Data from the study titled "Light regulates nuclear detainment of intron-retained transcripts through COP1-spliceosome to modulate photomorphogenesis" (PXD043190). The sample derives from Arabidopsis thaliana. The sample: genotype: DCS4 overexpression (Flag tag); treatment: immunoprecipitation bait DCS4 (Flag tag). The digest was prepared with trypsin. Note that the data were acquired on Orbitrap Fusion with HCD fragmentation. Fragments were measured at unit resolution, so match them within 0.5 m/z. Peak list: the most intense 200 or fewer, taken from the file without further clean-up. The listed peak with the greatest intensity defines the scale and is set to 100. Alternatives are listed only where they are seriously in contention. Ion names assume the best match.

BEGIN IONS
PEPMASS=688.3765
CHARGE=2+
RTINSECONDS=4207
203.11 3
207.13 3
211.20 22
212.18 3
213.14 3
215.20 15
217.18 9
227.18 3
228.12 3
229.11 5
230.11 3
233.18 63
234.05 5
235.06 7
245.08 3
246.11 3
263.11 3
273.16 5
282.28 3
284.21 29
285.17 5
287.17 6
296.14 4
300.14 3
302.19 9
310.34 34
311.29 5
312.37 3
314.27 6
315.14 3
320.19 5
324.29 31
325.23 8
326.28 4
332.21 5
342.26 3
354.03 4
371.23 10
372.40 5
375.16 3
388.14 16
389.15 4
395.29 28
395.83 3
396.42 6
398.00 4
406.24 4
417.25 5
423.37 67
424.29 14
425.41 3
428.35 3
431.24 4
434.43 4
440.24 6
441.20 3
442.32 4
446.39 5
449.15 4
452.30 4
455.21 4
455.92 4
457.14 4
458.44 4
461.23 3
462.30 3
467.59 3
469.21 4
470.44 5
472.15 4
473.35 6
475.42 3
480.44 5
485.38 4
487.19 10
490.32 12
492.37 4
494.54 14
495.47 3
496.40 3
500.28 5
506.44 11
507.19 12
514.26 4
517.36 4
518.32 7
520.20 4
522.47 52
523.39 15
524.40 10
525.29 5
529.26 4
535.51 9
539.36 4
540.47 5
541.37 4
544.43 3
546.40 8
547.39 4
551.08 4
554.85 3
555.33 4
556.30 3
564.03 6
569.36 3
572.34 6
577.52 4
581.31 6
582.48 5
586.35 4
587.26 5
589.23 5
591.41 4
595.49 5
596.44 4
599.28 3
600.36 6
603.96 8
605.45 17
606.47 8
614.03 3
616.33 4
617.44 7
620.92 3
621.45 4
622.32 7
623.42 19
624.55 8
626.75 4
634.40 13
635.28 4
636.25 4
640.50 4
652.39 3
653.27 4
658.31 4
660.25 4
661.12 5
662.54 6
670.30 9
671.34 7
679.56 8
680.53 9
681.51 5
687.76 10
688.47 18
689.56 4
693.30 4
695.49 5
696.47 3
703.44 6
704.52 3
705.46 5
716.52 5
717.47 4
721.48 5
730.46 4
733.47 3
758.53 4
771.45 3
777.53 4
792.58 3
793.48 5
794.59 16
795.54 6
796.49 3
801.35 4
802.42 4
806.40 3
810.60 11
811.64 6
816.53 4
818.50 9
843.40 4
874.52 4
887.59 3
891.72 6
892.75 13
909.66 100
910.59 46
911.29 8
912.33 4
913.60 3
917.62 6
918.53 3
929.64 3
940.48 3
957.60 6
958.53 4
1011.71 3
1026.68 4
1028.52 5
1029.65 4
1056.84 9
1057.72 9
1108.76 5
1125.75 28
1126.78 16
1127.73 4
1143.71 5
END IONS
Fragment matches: 233.18 is y2 | 320.19 is y3 | 310.34 is b3 | 423.37 is b4 | 522.47 is b5 | 623.42 is b6 | 680.53 is b7 | 794.59 is b8 | 909.66 is b9 | 1143.71 is b11 | 215.20 is y2-H2O | 302.19 is y3-H2O | 605.45 is b6-H2O | 662.54 is b7-H2O | 777.53 is b8-NH3 | 1125.75 is b11-H2O | 282.28 is a3 | 494.54 is a5 | 424.29 is b4 iso1 | 523.39 is b5 iso1 | 606.47 is b6-H2O iso1 | 624.55 is b6 iso1 | 681.51 is b7 iso1 | 795.54 is b8 iso1 | 910.59 is b9 iso1 | 1126.78 is b11-H2O iso1
Call: VPLIVTGNDFSTL (confidence 99%)
Modified residues: none | Elemental formula: C63H102N14O20 | Mass error: -0.8 ppm | Share of listed intensity explained: 38% | Bonds covered: 9 of 12 | Measured neutral mass: 1374.738 Da | Termini: one end was not made by the enzyme